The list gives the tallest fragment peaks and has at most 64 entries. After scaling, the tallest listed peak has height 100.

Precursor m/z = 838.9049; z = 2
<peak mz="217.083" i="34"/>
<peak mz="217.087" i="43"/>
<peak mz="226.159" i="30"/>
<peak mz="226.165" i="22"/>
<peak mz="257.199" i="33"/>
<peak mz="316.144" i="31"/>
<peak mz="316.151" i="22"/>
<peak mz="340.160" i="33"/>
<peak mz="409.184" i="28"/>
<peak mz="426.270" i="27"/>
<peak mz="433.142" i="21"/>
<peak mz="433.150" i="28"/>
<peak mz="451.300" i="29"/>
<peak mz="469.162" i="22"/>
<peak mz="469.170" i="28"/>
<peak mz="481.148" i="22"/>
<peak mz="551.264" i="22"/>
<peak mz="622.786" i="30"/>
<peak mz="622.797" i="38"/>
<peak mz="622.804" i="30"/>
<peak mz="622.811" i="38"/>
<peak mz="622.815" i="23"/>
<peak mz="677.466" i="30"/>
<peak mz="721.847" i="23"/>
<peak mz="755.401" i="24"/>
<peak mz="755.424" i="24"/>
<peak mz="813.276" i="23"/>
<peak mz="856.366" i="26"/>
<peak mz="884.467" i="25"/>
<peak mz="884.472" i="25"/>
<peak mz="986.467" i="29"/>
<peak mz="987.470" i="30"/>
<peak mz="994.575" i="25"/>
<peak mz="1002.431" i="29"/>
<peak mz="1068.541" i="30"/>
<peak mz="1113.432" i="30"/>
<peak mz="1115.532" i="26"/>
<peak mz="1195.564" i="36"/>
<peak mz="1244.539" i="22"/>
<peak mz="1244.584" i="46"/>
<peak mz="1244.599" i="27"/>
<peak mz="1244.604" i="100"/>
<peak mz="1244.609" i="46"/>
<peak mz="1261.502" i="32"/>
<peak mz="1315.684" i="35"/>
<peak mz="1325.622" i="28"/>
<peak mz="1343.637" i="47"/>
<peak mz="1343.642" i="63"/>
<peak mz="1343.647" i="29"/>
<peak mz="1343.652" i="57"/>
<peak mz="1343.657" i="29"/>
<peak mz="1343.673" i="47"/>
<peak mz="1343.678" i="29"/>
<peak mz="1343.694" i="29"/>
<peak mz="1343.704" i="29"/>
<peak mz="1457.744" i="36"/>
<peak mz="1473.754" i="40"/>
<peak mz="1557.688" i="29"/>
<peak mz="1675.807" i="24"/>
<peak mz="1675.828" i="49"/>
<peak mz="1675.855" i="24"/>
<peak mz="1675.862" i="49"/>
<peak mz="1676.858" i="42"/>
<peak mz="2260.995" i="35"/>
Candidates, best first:
#1 LPKSLSEECQEVVDT | 0.99
Modified residues: none
Chemical formula: C70H117N17O28S
Calculated mass: 1675.7975 Da
Bond coverage: 7 of 14
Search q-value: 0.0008
Protein match: Prosaposin (PSAP, P07602)
Location: 349-363
Species: Homo sapiens
Interpreted peaks: b4 426.270, b7 755.424, b8 884.472, b9 987.470, b10 1115.532, b11 1244.584, b11++ 622.797, b12 1343.652, y2-H2O 217.083, y3-H2O 316.151, b12-H2O 1325.622

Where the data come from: Taxonomy: Homo sapiens. Conditions of this sample: run type: fraction series; strain: IHW09052; material: HLA-homozygous B lymphoblastoid cells; medium: RPMI with 15% fetal bovine serum and sodium pyruvate; extract: HLA-DQ-bound peptides (SPVL3 antibody affinity eluate); fraction: RP-HPLC fraction 22. Digestion enzyme: none used. These spectra were measured on TripleTOF 5600.